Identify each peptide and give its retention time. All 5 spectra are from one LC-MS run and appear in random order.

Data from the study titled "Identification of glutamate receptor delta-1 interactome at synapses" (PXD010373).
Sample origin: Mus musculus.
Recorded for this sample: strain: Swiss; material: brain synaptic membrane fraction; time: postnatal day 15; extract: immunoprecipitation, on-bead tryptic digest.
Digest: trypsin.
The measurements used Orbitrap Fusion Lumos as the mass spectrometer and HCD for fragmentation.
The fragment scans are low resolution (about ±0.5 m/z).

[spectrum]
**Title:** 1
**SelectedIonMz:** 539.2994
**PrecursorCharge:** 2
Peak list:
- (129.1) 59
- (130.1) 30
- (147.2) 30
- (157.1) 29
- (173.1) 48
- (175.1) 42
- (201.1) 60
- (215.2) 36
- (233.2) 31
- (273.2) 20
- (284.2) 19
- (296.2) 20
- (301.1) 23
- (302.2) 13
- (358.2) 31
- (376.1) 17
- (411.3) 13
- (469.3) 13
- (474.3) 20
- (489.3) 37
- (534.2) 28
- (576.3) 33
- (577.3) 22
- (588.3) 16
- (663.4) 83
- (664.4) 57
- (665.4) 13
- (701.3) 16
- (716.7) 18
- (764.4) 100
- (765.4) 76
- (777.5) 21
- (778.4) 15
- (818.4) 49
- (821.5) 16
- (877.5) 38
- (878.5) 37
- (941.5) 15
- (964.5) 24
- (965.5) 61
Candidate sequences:
- LSLTSSLNSR (confidence 99%)
Peak assignments:
- y1, 175.1
- y3, 376.1
- y4, 489.3
- y5, 576.3
- y6, 663.4
- y7, 764.4
- y8, 877.5
- y9, 964.5
- b2, 201.1
- y1-H2O, 157.1
- y3-H2O, 358.2
- b3-H2O, 296.2
- a2, 173.1
RT: 27.4 min

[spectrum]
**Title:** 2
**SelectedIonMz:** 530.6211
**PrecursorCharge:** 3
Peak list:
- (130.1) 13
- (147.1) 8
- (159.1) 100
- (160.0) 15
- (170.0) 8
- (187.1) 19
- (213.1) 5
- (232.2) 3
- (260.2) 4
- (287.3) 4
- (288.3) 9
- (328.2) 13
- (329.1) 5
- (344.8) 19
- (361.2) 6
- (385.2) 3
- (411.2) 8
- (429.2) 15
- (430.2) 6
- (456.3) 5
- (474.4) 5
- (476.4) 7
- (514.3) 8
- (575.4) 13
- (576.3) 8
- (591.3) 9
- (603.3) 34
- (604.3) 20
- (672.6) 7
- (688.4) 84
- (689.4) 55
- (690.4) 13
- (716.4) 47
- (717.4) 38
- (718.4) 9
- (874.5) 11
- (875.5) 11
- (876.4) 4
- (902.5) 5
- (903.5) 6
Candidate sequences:
- RLWFLWPDDTLK (confidence 99%)
Peak assignments:
- y1, 147.1
- y2, 260.2
- y3, 361.2
- y4, 476.4
- y5, 591.3
- y6, 688.4
- y6^2, 344.8
- y7, 874.5
- b3, 456.3
- b4, 603.3
- b5, 716.4
- b6, 902.5
- y1-NH3, 130.1
- a4, 575.4
- immonium W, 159.1
RT: 82.6 min

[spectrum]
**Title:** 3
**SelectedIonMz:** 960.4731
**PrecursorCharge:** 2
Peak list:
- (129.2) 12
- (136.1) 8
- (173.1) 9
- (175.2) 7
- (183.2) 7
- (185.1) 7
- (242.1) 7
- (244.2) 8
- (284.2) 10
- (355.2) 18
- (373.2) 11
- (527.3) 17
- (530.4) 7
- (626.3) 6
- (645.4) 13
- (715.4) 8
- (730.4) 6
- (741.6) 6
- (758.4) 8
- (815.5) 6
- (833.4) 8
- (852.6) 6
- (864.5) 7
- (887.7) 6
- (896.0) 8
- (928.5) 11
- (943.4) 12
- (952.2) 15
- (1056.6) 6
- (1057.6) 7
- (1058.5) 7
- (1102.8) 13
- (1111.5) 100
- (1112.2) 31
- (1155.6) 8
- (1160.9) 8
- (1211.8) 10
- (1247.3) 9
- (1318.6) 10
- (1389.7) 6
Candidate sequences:
- TASLSAAYVQGGVEFYEK (confidence 99%)
Peak assignments:
- y5, 715.4
- y8, 928.5
- y9, 1056.6
- y10, 1155.6
- y11, 1318.6
- y12, 1389.7
- b2, 173.1
- b4, 373.2
- b9, 864.5
- y1-H2O, 129.2
- b3-H2O, 242.1
- b4-H2O, 355.2
- immonium Y, 136.1
RT: 58.4 min

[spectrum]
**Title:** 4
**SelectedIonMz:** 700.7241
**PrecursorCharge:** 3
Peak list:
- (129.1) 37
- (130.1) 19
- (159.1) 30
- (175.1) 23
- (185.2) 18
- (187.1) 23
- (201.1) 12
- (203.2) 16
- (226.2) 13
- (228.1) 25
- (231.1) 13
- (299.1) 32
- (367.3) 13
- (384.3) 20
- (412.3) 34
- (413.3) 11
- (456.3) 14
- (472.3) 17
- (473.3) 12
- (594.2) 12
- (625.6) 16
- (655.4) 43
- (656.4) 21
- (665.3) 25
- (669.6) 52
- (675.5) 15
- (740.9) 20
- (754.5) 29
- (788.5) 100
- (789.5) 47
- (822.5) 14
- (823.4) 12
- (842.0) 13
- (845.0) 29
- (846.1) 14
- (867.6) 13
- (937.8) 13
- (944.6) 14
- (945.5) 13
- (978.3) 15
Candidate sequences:
- GGLALLPKDEQSHVGAAPALR (confidence 99%)
Peak assignments:
- y1, 175.1
- y4, 456.3
- y7, 655.4
- y8, 754.5
- y15^2, 788.5
- y16^2, 845.0
- b3, 228.1
- b4, 299.1
- b5, 412.3
- a5, 384.3
- b5 iso1, 413.3
- y7 iso1, 656.4
RT: 37.5 min

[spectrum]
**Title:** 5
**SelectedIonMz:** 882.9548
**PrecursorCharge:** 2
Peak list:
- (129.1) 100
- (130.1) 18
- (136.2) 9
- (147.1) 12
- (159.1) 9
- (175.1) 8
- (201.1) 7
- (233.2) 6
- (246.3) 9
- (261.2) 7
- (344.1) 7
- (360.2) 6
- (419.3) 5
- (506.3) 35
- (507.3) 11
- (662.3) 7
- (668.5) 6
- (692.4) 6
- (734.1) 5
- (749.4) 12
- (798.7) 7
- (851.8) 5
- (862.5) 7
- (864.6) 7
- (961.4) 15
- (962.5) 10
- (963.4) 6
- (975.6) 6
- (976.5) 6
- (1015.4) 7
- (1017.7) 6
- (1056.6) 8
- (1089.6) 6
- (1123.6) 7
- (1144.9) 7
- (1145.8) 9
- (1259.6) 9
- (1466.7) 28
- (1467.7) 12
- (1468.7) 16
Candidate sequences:
- GLKPMDFNGLADPYVK (confidence 99%)
Peak assignments:
- y1, 147.1
- y2, 246.3
- y4, 506.3
- y6, 692.4
- y8, 862.5
- y10, 1123.6
- y13, 1466.7
- y13^2, 734.1
- b12, 1259.6
- y1-H2O, 129.1
- b10-NH3, 1056.6
- immonium Y, 136.2
- y4 iso1, 507.3
- y13 iso1, 1467.7
RT: 56.0 min